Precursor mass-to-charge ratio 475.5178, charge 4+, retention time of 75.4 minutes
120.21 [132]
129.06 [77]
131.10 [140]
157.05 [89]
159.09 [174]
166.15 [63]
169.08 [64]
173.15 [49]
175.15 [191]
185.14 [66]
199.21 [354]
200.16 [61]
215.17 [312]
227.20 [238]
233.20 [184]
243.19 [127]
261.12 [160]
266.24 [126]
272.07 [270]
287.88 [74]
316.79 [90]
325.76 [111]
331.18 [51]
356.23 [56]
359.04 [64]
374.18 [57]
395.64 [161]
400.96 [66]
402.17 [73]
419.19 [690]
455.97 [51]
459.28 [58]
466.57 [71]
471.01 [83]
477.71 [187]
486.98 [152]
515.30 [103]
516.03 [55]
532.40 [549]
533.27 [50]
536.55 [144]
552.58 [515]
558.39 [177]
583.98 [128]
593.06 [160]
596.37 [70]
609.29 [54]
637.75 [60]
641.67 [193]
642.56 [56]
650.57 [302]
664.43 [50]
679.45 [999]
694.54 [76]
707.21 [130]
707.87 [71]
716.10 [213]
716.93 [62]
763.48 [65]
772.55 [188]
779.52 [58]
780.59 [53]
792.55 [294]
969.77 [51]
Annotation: 199.21: a2, 650.57: y11^2+, 227.20: b2, 716.10: y12^2+, 175.15: y1, 772.55: y13^2+, 477.71: y12^3+ or y8-H2O^2+, 558.39: y14^3+, 395.64: y10^3+, 593.06: y10^2+, 486.98: y8^2+, 536.55: y9^2+, 583.98: y10-H2O^2+, 266.24: y4^2+, 515.30: y13^3+, 157.05: y1-H2O, 471.01: precursor-H2O^4+, 166.15: y2^2+, 356.23: b3, 331.18: y2
Candidates:
#1 ILELMDLVGIRDAERR (prob. 99%)
Mods: none
Elemental formula: C81H143N25O25S
Calculated monoisotopic mass: 1898.0408 Da
Precursor error: +0.7 ppm
Intensity explained: 32%
Bond coverage: 10 of 15
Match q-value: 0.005

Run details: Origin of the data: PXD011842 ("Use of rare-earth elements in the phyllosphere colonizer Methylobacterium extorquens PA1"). The biological source of the sample is Methylorubrum extorquens PA1. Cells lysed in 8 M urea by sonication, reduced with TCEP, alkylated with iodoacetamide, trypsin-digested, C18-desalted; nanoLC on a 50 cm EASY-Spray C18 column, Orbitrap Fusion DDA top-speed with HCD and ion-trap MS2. Experimental condition: strain: PA1; material: bacterial cells. The peptides result from digestion with trypsin. Setup: Orbitrap Fusion, HCD. Fragment masses are of low resolution, good to about 0.5 m/z.